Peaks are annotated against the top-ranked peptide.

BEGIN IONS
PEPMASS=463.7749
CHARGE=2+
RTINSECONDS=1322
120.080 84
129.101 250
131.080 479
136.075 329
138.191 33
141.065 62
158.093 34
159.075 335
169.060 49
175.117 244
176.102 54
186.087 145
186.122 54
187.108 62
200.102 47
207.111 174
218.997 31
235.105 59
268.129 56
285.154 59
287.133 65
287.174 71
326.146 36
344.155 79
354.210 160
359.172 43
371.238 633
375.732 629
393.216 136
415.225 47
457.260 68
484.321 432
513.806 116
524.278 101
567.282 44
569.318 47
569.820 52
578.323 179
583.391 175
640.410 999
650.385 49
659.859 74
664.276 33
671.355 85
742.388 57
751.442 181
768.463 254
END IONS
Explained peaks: [(640.410, "y6"), (371.238, "y3"), (131.080, "a2"), (484.321, "y4"), (159.075, "b2"), (768.463, "y7"), (175.117, "y1"), (751.442, "y7-NH3"), (583.391, "y5"), (354.210, "y3-NH3"), (186.087, "internal QG"), (344.155, "b4"), (287.133, "b3"), (141.065, "b2-H2O"), (285.154, "internal QGV"), (200.102, "internal AQ"), (326.146, "b4-H2O"), (158.093, "y1-NH3")]
Rank 1: SAQGVLPVR
Certainty: 0.99
PTMs: none; Elemental formula: C40H71N13O12; Calculated mass: 925.5345 Da; Bond coverage: 6 of 8; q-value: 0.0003; Neutral mass: 925.535 Da; Order not shown by the fragments: S1-A2, P7-V8

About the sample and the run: Proteins were cut into peptides with trypsin. How were the spectra acquired? On Orbitrap Exploris 480, using HCD.